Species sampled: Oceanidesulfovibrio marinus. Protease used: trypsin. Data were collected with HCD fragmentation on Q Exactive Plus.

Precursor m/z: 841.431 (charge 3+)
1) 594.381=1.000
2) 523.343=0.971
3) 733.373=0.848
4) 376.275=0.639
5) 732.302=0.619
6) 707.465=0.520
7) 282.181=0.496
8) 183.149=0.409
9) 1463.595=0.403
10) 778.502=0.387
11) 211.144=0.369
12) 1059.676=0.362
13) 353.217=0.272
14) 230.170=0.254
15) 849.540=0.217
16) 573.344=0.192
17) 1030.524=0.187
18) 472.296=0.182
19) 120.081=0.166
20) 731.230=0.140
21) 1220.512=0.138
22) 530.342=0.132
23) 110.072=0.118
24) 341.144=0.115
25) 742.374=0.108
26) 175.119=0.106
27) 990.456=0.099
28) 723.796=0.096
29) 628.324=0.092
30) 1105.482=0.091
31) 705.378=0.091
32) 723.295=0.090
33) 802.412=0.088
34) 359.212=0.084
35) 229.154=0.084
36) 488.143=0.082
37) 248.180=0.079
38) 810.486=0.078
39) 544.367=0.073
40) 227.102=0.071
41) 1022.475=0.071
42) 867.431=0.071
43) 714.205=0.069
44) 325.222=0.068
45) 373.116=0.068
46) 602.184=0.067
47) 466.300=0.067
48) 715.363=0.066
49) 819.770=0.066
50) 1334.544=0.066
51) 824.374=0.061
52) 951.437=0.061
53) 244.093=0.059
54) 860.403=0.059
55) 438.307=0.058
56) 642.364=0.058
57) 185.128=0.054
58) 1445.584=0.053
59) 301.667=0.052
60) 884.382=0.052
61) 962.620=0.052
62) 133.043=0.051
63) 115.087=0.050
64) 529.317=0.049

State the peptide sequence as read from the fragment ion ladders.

From precursor m/z 841.431 and charge 3+, the neutral mass comes to 2521.271 Da.

We read the y series from the C-terminus, starting from water plus a proton (19.018):
y1 376.275: +357.257 = K(+229.16)
y2 523.343: +147.068 = F
y3 594.381: +71.038 = A
y4 707.465: +113.084 = L/I
y5 778.502: +71.037 = A
y6 849.540: +71.038 = A
y7 962.620: +113.080 = L/I
y8 1059.676: +97.056 = P
Gap between the last y ion and the whole peptide (MH+): 1462.60 = unidentified residues

The b ladder begins at 1.007 (a proton) and is read from the N-terminus:
b1 359.212: +358.205 = E with the terminal +229.16
b2 472.296: +113.084 = L/I
b3 573.344: +101.048 = T
b4 733.373: +160.029 = C(+57.02)
b6 990.456: +257.083 = maybe C(+57.02) + P, or E + Q; order not shown
b7 1105.482: +115.026 = D
b8 1220.512: +115.030 = D
b9 1334.544: +114.032 = N
b10 1463.595: +129.051 = E

Together the steps give (tmt)-ELTC(cam){257.083}DDNEPLAALAFK(tmt), with each open stretch written as its mass. L stands for leucine or isoleucine, which have the same mass.

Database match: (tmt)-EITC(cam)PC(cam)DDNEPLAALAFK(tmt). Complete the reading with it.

PC(cam) accounts for the 257.083 gap (calc. 257.083).
Its calculated mass is 2521.260 Da, and the precursor gives 2521.271.

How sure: 0.99
Fragment matches:
* 120.081 = F immonium
* 133.043 = C(cam) immonium
* 183.149 = internal PL-CO
* 185.128 = internal LA
* 211.144 = internal PL
* 227.102 = internal EP
* 230.170 = tag ion
* 244.093 = internal NE
* 282.181 = internal PLA
* 341.144 = internal NEP
* 353.217 = internal PLAA
* 359.212 = b1
* 373.116 = internal PC(cam)D
* 376.275 = y1
* 466.300 = internal PLAAL
* 472.296 = b2
* 488.143 = internal PC(cam)DD
* 523.343 = y2
* 530.342 = y8 2+
* 573.344 = b3
* 594.381 = y3
* 602.184 = internal PC(cam)DDN
* 705.378 = a4
* 707.465 = y4
* 715.363 = b4-H2O
* 731.230 = internal PC(cam)DDNE
* 733.373 = b4
* 778.502 = y5
* 849.540 = y6
* 962.620 = y7
* 990.456 = b6
* 1059.676 = y8
* 1105.482 = b7
* 1220.512 = b8
* 1334.544 = b9
* 1445.584 = b10-H2O
* 1463.595 = b10